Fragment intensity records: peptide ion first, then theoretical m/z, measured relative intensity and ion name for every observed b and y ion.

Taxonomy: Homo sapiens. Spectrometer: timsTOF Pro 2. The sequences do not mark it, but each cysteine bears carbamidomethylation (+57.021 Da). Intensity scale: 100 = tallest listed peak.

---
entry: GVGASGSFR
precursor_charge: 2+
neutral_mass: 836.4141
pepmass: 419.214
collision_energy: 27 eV
peaks:
- mz: 322.187
  intensity: 59
  assignment: "y2"
- mz: 372.188
  intensity: 46
  assignment: "b5"
- mz: 466.241
  intensity: 21
  assignment: "y4"
- mz: 553.273
  intensity: 78
  assignment: "y5"
- mz: 624.310
  intensity: 43
  assignment: "y6"
- mz: 663.310
  intensity: 41
  assignment: "b8"
- mz: 681.331
  intensity: 100
  assignment: "y7"
- mz: 780.400
  intensity: 27
  assignment: "y8"

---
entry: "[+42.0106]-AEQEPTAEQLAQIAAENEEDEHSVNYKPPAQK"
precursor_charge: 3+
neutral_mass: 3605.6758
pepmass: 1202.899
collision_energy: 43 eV
peaks:
- mz: 243.098
  intensity: 55
  assignment: "b2"
- mz: 275.171
  intensity: 69
  assignment: "y2"
- mz: 371.156
  intensity: 100
  assignment: "b3"
- mz: 500.199
  intensity: 64
  assignment: "b4"
- mz: 540.314
  intensity: 58
  assignment: "y5"
- mz: 566.311
  intensity: 93
  assignment: "y10^2+"
- mz: 597.251
  intensity: 37
  assignment: "b5"
- mz: 668.409
  intensity: 50
  assignment: "y6"
- mz: 698.299
  intensity: 76
  assignment: "b6"
- mz: 769.336
  intensity: 59
  assignment: "b7"
- mz: 898.379
  intensity: 44
  assignment: "b8"
- mz: 945.515
  intensity: 64
  assignment: "y8"
- mz: 1007.461
  intensity: 82
  assignment: "y17^2+"
- mz: 1026.438
  intensity: 31
  assignment: "b9"
- mz: 1042.980
  intensity: 83
  assignment: "y18^2+"
- mz: 1078.498
  intensity: 40
  assignment: "y19^2+"
- mz: 1135.040
  intensity: 7
  assignment: "y20^2+"
- mz: 1139.521
  intensity: 30
  assignment: "b10"
- mz: 1199.069
  intensity: 95
  assignment: "y21^2+"
- mz: 1210.559
  intensity: 75
  assignment: "b11"
- mz: 1234.588
  intensity: 45
  assignment: "y22^2+"
- mz: 1291.130
  intensity: 44
  assignment: "y23^2+"
- mz: 1338.617
  intensity: 20
  assignment: "b12"
- mz: 1355.159
  intensity: 35
  assignment: "y24^2+"
- mz: 1397.717
  intensity: 40
  assignment: "y12"
- mz: 1419.681
  intensity: 44
  assignment: "y25^2+"
- mz: 1455.199
  intensity: 74
  assignment: "y26^2+"
- mz: 1534.192
  intensity: 60
  assignment: "b27^2+"
- mz: 1554.249
  intensity: 44
  assignment: "y28^2+"

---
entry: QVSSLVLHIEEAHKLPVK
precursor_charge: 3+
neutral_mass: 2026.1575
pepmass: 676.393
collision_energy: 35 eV
peaks:
- mz: 343.234
  intensity: 47
  assignment: "y3"
- mz: 432.751
  intensity: 31
  assignment: "b8^2+"
- mz: 525.801
  intensity: 44
  assignment: "y9^2+"
- mz: 614.351
  intensity: 23
  assignment: "b6"
- mz: 650.872
  intensity: 26
  assignment: "y11^2+"
- mz: 707.414
  intensity: 39
  assignment: "y12^2+"
- mz: 721.472
  intensity: 38
  assignment: "y6"
- mz: 756.948
  intensity: 31
  assignment: "y13^2+"
- mz: 792.509
  intensity: 15
  assignment: "y7"
- mz: 813.490
  intensity: 28
  assignment: "y14^2+"
- mz: 857.007
  intensity: 3
  assignment: "y15^2+"
- mz: 900.523
  intensity: 100
  assignment: "y16^2+"
- mz: 941.033
  intensity: 21
  assignment: "b17^2+"
- mz: 950.057
  intensity: 48
  assignment: "y17^2+"
- mz: 977.578
  intensity: 19
  assignment: "b9"
- mz: 1050.594
  intensity: 24
  assignment: "y9"
- mz: 1163.678
  intensity: 8
  assignment: "y10"
- mz: 1300.737
  intensity: 9
  assignment: "y11"

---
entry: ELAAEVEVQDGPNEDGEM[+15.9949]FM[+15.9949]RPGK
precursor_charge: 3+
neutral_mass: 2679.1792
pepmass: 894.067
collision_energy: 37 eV
peaks:
- mz: 314.171
  intensity: 59
  assignment: "b3"
- mz: 514.239
  intensity: 50
  assignment: "y8^2+"
- mz: 514.251
  intensity: 66
  assignment: "b5"
- mz: 542.749
  intensity: 77
  assignment: "y9^2+"
- mz: 613.319
  intensity: 43
  assignment: "b6"
- mz: 798.843
  intensity: 53
  assignment: "y14^2+"
- mz: 841.430
  intensity: 56
  assignment: "b8"
- mz: 920.385
  intensity: 100
  assignment: "y16^2+"
- mz: 969.920
  intensity: 51
  assignment: "y17^2+"
- mz: 1034.441
  intensity: 46
  assignment: "y18^2+"
- mz: 1083.975
  intensity: 53
  assignment: "y19^2+"
- mz: 1084.491
  intensity: 57
  assignment: "y9"
- mz: 1148.496
  intensity: 61
  assignment: "y20^2+"
- mz: 1184.015
  intensity: 63
  assignment: "y21^2+"
- mz: 1199.518
  intensity: 77
  assignment: "y10"
- mz: 1219.534
  intensity: 70
  assignment: "y22^2+"

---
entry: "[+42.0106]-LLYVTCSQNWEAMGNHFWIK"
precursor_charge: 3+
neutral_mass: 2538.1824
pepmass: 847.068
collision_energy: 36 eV
peaks:
- mz: 552.276
  intensity: 100
  assignment: "y9^2+"
- mz: 616.798
  intensity: 54
  assignment: "y10^2+"
- mz: 709.837
  intensity: 65
  assignment: "y11^2+"
- mz: 973.930
  intensity: 51
  assignment: "b16^2+"
- mz: 1103.546
  intensity: 50
  assignment: "y9"
- mz: 1232.588
  intensity: 43
  assignment: "y10"
- mz: 1436.651
  intensity: 37
  assignment: "b11"

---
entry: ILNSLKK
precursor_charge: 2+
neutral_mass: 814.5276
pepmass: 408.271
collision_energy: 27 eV
peaks:
- mz: 275.208
  intensity: 34
  assignment: "y2"
- mz: 388.292
  intensity: 41
  assignment: "y3"
- mz: 475.324
  intensity: 42
  assignment: "y4"
- mz: 589.367
  intensity: 100
  assignment: "y5"
- mz: 702.451
  intensity: 89
  assignment: "y6"

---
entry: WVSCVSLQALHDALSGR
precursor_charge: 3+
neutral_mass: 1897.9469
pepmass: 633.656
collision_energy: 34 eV
peaks:
- mz: 503.294
  intensity: 56
  assignment: "y5"
- mz: 534.283
  intensity: 100
  assignment: "y10^2+"
- mz: 618.321
  intensity: 49
  assignment: "y6"
- mz: 634.341
  intensity: 76
  assignment: "y12^2+"
- mz: 641.324
  intensity: 19
  assignment: "b11^2+"
- mz: 755.379
  intensity: 51
  assignment: "y7"
- mz: 763.891
  intensity: 56
  assignment: "y14^2+"
- mz: 807.407
  intensity: 71
  assignment: "y15^2+"
- mz: 856.941
  intensity: 67
  assignment: "y16^2+"
- mz: 868.464
  intensity: 57
  assignment: "y8"
- mz: 939.501
  intensity: 62
  assignment: "y9"
- mz: 1067.559
  intensity: 41
  assignment: "y10"
- mz: 1180.643
  intensity: 47
  assignment: "y11"

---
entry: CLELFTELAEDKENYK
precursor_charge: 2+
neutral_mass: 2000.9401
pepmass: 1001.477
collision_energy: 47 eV
peaks:
- mz: 403.165
  intensity: 74
  assignment: "b3"
- mz: 424.219
  intensity: 44
  assignment: "y3"
- mz: 516.249
  intensity: 46
  assignment: "b4"
- mz: 553.262
  intensity: 49
  assignment: "y4"
- mz: 663.317
  intensity: 39
  assignment: "b5"
- mz: 681.357
  intensity: 100
  assignment: "y5"
- mz: 764.365
  intensity: 59
  assignment: "b6"
- mz: 796.384
  intensity: 33
  assignment: "y6"
- mz: 893.407
  intensity: 32
  assignment: "b7"
- mz: 925.426
  intensity: 51
  assignment: "y7"
- mz: 996.463
  intensity: 66
  assignment: "y8"
- mz: 1006.491
  intensity: 23
  assignment: "b8"
- mz: 1077.529
  intensity: 58
  assignment: "b9"
- mz: 1109.547
  intensity: 29
  assignment: "y9"
- mz: 1339.638
  intensity: 41
  assignment: "y11"
- mz: 1486.706
  intensity: 34
  assignment: "y12"